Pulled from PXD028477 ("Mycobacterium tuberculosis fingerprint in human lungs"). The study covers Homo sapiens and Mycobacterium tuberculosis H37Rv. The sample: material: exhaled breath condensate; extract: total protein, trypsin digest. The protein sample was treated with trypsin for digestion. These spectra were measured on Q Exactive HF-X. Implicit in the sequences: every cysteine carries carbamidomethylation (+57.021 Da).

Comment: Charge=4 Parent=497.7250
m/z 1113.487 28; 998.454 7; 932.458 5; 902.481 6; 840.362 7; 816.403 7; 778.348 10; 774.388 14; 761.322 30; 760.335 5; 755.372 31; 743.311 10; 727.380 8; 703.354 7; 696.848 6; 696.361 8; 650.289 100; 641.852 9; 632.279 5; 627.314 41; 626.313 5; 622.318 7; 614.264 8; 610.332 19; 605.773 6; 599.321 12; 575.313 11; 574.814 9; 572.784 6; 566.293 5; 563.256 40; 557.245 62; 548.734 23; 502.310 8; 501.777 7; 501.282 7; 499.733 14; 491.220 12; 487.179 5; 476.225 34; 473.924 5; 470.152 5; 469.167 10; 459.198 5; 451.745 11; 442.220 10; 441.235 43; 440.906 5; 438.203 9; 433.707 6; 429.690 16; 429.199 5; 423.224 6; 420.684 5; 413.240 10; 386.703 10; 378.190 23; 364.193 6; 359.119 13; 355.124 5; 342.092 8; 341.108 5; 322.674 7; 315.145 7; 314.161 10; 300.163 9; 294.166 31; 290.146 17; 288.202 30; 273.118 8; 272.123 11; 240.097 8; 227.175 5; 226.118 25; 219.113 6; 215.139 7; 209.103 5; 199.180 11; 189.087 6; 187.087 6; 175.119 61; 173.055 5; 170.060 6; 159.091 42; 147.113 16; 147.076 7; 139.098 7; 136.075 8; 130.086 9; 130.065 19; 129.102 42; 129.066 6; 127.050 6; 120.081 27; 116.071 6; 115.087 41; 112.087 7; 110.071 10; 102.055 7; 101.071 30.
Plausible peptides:
1. RHFWQQDDPQSSWDR: 0.99
Modifications: none | Chemical formula: C87H118N28O27 | Calculated mass: 1986.8721 Da | Error: -0.6 ppm | Matched intensity: 62% | Backbone bonds with an ion: 13 of 14 | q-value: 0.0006 | Source protein: Apolipoprotein A-I (APOA1, P15497) | Protein's organism: Bos taurus | Observed mass: 1986.871 Da | Peptide ends: one end was not made by the enzyme
Assigned peaks: 101.071 (imm(Q)); 110.071 (imm(H)); 112.087 (imm(R-NH3)); 120.081 (imm(F)); 159.091 (imm(W)); 175.119 (y1); 226.118 (PQ internal); 273.118 (y2-NH3); 290.146 (y2); 294.166 (b2); 314.161 (b4 2+); 315.145 (WQ internal); 359.119 (QDD internal); 378.190 (b5 2+); 413.240 (a3); 423.224 (b3-H2O); 429.199 (y7-H2O 2+); 429.690 (y7-NH3 2+); 433.707 (b6-NH3 2+); 438.203 (y7 2+); 441.235 (b3); 442.220 (b6 2+); 459.198 (y3-NH3); 476.225 (y3); 487.179 (QQDD internal); 491.220 (b7-NH3 2+); 499.733 (b7 2+); 548.734 (b8-NH3 2+); 557.245 (b8 2+); 563.256 (y4); 599.321 (a4); 605.773 (b9 2+); 627.314 (b4); 632.279 (y5-H2O); 650.289 (y5); 727.380 (a5); 755.372 (b5); 760.335 (y6-H2O); 761.322 (y6-NH3); 778.348 (y6); 998.454 (b7); 1113.487 (b8)